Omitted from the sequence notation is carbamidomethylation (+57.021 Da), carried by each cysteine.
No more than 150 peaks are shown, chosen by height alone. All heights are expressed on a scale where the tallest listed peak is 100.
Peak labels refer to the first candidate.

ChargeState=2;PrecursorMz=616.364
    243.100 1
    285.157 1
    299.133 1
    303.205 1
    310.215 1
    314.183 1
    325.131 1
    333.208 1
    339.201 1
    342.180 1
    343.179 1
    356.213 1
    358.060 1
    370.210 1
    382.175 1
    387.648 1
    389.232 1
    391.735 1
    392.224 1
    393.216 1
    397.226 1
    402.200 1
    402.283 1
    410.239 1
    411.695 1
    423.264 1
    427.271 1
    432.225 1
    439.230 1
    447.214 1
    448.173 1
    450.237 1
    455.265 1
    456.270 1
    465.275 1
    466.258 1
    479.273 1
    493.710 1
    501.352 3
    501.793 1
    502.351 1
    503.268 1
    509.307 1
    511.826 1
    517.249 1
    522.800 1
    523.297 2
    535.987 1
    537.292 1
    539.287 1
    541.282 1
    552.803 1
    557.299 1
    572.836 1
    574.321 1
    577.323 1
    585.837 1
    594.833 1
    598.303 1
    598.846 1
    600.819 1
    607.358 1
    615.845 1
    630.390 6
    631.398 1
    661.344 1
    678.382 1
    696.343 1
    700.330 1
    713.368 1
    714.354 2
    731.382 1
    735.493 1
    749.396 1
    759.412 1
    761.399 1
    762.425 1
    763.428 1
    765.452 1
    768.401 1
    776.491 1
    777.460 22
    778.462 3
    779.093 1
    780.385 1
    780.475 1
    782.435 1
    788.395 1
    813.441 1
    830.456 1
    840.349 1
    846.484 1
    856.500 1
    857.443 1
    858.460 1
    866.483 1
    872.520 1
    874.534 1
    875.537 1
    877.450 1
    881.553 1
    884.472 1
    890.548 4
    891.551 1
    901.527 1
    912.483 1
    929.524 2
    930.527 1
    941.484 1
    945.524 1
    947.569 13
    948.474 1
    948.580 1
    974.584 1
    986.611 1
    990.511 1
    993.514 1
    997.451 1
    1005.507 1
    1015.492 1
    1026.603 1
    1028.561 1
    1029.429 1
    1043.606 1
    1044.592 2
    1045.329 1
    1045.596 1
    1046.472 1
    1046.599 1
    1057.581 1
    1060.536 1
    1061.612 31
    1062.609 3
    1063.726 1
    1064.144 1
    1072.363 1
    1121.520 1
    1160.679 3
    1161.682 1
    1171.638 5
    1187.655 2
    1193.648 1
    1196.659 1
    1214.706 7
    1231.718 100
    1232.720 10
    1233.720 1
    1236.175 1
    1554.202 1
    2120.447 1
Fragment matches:
y3	402.283
y4	501.352
y5	630.390
y6	777.460
y6^2	389.232
y7	890.548
y8	947.569
y9	1061.612
y10	1160.679
b3	285.157
b4	342.180
b5	455.265
b7	731.382
b8	830.456
b9	929.524
y7-H2O	872.520
y8-H2O^2	465.275
y9-H2O	1043.606
y9-NH3	1044.592
y9-NH3^2	522.800
b7-H2O	713.368
b7-NH3	714.354
b9-NH3	912.483
a4	314.183
precursor-H2O^2	607.358
precursor	1231.718
internal-NGLF	432.225
b5 isotope	456.270
y4 isotope	502.351
y5 isotope	631.398
y6 isotope	778.462
y7 isotope	891.551
b9 isotope	930.527
y8 isotope	948.580
y9-NH3 isotope	1045.596
y9-NH3 2nd isotope	1046.599
y9 isotope	1062.609
y10 isotope	1161.682
precursor isotope	1232.720
precursor 2nd isotope	1233.720
Matches:
  AVNGLFEVVKR (near certain, 99%)
Mods: none | Monoisotopic mass: 1230.7085 Da | Explained intensity: 81% | Backbone bonds with an ion: 9 of 10 | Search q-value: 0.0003 | From protein: Oligopeptidase A (prlC, P27298) | Position in protein: 362-372 | Taxon: Escherichia coli | Order not fixed by the main ion series: K10-R11

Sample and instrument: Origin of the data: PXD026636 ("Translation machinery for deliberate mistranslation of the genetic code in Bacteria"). Material from Escherichia coli was analysed. Conditions of this sample: material: affinity-purified GFP-mCherry reporter protein; extract: trypsin and chymotrypsin digest. The digestion used trypsin. The peptides were measured on timsTOF Pro.